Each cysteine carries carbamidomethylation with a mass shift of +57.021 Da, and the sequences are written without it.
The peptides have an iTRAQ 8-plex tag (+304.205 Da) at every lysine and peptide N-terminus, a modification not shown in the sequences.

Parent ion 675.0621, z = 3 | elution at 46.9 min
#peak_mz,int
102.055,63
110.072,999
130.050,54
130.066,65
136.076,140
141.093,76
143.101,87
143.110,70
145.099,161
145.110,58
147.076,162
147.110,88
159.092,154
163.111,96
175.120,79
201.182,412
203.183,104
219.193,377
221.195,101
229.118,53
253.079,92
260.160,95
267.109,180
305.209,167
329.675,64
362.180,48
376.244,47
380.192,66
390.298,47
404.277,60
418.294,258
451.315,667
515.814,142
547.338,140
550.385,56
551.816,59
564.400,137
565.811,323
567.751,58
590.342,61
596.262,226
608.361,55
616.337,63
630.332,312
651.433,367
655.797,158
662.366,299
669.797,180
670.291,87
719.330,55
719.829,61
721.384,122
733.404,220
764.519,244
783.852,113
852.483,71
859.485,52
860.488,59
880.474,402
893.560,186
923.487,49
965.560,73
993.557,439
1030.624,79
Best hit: LEN(deam)AFIHEISIK
P(correct): 99%
PTMs: deamidation on N3
Theoretical neutral mass: 2022.1611 Da
Error: +1.7 ppm
Share of listed intensity explained: 57%
Bonds covered: 11 of 11
Precursor neutral mass: 2022.164 Da
Order not fixed by the main ion series: none
Peak identities: 451.315 = y1+; 564.400 = y2+; 651.433 = y3+; 764.519 = y4+; 893.560 = y5+; 1030.624 = y6+; 515.814 = y6++; 418.294 = b1+; 547.338 = b2+; 662.366 = b3+; 733.404 = b4+; 880.474 = b5+; 993.557 = b6+; 565.811 = b7++; 630.332 = b8++; 721.384 = b10-H2O++; 390.298 = a1+; 965.560 = a6+; 267.109 = HE internal; 362.180 = IHE-H2O internal; 380.192 = IHE internal; 102.055 = immonium E; 110.072 = immonium H

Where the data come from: Sample: Penaeus vannamei. Sample details: material: hepatopancreas; treatment: white spot syndrome virus infection; time: 12 h post infection. Digestion: trypsin. Spectrometer: Q Exactive HF.